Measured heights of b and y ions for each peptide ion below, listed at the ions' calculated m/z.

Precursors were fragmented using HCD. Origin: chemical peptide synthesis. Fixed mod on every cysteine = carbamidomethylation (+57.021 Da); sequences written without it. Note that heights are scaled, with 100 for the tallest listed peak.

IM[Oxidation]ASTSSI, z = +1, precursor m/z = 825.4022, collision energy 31
1) 219.134   13 (y2)
2) 261.127   100 (b2)
3) 306.166   12 (y3)
4) 332.164   76 (b3)
5) 407.214   11 (y4)
6) 419.196   33 (b4)
7) 520.244   13 (b5)
8) 565.283   52 (y6)
9) 694.308   9 (b7)
10) 712.318   13 (y7)

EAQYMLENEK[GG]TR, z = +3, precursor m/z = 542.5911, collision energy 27
1) 175.119   21 (y1)
2) 201.087   9 (b2)
3) 276.167   38 (y2)
4) 324.177   4 (y4²⁺)
5) 329.146   12 (b3)
6) 381.199   22 (y5²⁺)
7) 445.720   20 (y6²⁺)
8) 492.209   11 (b4)
9) 502.262   88 (y7²⁺)
10) 518.305   53 (y3)
11) 567.782   72 (y8²⁺)
12) 623.249   10 (b5)
13) 647.347   41 (y4)
14) 649.314   71 (y9²⁺)
15) 713.343   15 (y10²⁺)
16) 736.333   10 (b6)
17) 748.862   7 (y11²⁺)
18) 761.390   100 (y5)
19) 890.433   94 (y6)
20) 1003.517   54 (y7)
21) 1134.557   11 (y8)

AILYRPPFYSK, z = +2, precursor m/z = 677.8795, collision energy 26
1) 147.113   36 (y1)
2) 185.128   58 (b2)
3) 234.145   45 (y2)
4) 298.213   19 (b3)
5) 397.208   23 (y3)
6) 529.277   21 (y8²⁺)
7) 561.311   9 (b9²⁺)
8) 585.819   100 (y9²⁺)
9) 617.377   62 (b5)
10) 642.361   21 (y10²⁺)
11) 738.382   66 (y6)
12) 894.483   11 (y7)
13) 958.551   36 (b8)
14) 1057.547   60 (y8)
15) 1121.614   60 (b9)
16) 1170.631   87 (y9)
17) 1208.646   42 (b10)